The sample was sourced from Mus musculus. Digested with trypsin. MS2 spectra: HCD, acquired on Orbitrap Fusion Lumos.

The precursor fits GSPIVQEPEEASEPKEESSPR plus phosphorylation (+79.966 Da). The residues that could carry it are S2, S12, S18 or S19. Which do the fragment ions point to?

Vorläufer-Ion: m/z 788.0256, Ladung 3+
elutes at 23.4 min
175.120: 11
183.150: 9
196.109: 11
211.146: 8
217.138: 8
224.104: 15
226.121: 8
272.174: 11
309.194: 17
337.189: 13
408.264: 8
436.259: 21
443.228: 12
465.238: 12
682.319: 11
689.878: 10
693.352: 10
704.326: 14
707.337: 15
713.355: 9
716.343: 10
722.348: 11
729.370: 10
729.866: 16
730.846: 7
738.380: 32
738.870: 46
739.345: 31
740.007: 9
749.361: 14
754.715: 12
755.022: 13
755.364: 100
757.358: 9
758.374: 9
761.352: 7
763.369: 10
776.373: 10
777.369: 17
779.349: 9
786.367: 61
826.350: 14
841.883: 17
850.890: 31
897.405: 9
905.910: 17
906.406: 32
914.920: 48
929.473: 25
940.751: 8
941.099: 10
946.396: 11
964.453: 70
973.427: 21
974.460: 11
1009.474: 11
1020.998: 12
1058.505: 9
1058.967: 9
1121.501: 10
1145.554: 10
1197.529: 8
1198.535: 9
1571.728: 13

Putting the modification on S2 matches y14++ at 786.367, y16++ at 914.920 and y17++ at 964.453; putting it on S12 does not. The ion evidence from y14++ at 786.367, y16++ at 914.920 and y17++ at 964.453 matches a modified S2 and not a modification on S18. S2, not S19, is consistent with y14++ at 786.367, y16++ at 914.920 and y17++ at 964.453. The modification is placed on S2, which gives GS(ph)PIVQEPEEASEPKEESSPR.

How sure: confident
Fragment ions: 755.364 precursor-H3PO4+++, 964.453 y17++, 786.367 y14++, 914.920 y16++, 906.406 y16-NH3++, 850.890 y15++, 929.473 y8, 436.259 b5-H3PO4, 777.369 y14-H2O++, 905.910 y16-H2O++, 841.883 y15-H2O++, 224.104 b3-H3PO4, 704.326 y6, 337.189 b4-H3PO4, 1571.728 y14, 1020.998 y18++, 465.238 y8++, 175.120 y1, 272.174 y2, 1145.554 y10, 693.352 b7-H3PO4, 183.150 int(PI-CO), 713.355 y19+++, 1058.505 y9, 211.146 int(PI)